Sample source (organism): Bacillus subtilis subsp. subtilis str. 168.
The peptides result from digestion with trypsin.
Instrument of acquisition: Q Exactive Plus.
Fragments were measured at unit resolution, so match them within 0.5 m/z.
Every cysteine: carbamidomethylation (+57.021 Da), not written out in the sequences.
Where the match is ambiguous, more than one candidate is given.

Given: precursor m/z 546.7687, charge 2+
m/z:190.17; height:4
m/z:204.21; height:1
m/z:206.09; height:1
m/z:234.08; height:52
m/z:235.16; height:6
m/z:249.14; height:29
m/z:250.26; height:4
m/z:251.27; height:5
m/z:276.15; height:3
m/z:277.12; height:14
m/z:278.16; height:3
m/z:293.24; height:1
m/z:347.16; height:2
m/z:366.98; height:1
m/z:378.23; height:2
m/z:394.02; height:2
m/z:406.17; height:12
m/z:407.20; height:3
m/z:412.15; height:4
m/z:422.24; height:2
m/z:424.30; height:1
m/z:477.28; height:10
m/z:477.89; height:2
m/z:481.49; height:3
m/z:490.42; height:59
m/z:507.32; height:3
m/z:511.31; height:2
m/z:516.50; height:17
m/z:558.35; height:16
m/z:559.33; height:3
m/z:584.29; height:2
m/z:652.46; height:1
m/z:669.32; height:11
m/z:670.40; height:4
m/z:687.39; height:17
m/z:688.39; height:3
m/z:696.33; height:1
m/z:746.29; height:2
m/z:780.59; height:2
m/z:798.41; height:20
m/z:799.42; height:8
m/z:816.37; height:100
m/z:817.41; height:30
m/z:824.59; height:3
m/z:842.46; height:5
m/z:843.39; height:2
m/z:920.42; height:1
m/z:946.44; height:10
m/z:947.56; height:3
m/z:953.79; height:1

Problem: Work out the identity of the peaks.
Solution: 276.15 -> y2+; 347.16 -> y3+; 558.35 -> y5+; 687.39 -> y6+; 816.37 -> y7+; 477.28 -> y8++; 277.12 -> b2+; 406.17 -> b3+; 946.44 -> b8+; 669.32 -> y6-H2O+; 798.41 -> y7-H2O+; 249.14 -> a2+; 378.23 -> a3+; 507.32 -> a4+; 407.20 -> b3+ isotope; 559.33 -> y5+ isotope; 688.39 -> y6+ isotope; 947.56 -> b8+ isotope

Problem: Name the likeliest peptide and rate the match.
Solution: (+26)-IHEEPNAEK
Confidence: 0.85
Competing matches: something else [0.15]

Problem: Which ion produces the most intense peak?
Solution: m/z 816.37 is labelled y7+, which refers to the last 7 residues (EEPNAEK), charge 1+.